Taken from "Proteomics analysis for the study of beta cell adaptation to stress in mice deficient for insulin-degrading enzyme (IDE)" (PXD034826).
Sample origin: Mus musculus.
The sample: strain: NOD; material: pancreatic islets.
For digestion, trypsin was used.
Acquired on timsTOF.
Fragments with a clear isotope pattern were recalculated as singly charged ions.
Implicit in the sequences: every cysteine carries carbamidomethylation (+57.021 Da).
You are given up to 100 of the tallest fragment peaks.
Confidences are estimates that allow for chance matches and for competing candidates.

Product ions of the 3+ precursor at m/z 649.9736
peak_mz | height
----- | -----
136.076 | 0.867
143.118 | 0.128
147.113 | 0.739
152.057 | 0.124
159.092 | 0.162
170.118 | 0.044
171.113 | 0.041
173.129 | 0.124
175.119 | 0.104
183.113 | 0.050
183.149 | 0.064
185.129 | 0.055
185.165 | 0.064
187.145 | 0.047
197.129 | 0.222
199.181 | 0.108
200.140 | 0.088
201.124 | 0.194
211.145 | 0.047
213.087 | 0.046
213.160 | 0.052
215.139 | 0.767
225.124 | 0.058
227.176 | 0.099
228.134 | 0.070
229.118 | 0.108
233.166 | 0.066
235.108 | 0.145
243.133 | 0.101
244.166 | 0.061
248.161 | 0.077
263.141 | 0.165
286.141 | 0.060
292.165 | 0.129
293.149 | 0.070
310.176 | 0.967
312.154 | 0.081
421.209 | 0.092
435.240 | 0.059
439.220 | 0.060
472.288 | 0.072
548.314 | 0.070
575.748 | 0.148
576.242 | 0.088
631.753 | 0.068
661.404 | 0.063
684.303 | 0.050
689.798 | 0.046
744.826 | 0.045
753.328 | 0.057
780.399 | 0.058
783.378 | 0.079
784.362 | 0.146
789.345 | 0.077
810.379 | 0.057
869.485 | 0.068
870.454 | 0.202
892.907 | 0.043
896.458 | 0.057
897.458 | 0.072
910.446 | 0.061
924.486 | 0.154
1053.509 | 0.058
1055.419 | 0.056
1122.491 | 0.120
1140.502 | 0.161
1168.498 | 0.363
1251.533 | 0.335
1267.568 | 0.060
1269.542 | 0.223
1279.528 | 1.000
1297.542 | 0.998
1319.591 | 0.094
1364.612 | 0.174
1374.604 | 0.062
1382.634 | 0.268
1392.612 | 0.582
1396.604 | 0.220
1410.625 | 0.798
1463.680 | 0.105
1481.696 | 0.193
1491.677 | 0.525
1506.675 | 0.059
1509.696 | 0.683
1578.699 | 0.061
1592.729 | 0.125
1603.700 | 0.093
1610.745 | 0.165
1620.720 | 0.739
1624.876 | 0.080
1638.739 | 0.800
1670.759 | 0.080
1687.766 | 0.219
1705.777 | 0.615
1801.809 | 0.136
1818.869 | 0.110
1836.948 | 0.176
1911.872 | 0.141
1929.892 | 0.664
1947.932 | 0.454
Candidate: EISLWFQPEELVEYK with a calcium ion in place of two protons (+37.947 Da) (unlocalised)
Chance of being right: 0.90
Taxon: Mus musculus
What each peak is: 136.076: imm. Y, 147.113: y1, 159.092: imm. W, 173.129: IS-28 internal, 183.113: IS-18 internal, 185.165: LV-28 internal, 201.124: IS internal, 213.160: LV internal, 215.139: a2, 225.124: b2-18, 229.118: VE internal, 243.133: b2, 292.165: y2-18, 293.149: y2-17, 310.176: y2, 312.154: b3-18, 421.209: y3-18, 439.220: y3, 744.826: y11-17^2+, 753.328: y11^2+, 1140.502: a9, 1168.498: b9, 1269.542: a10, 1279.528: b10-18, 1297.542: b10, 1319.591: y10, 1382.634: a11, 1392.612: b11-18, 1410.625: b11, 1481.696: a12, 1491.677: b12-18, 1509.696: b12, 1610.745: a13, 1620.720: b13-18, 1638.739: b13, 1687.766: y13-18, 1705.777: y13, 1801.809: b14, 1818.869: y14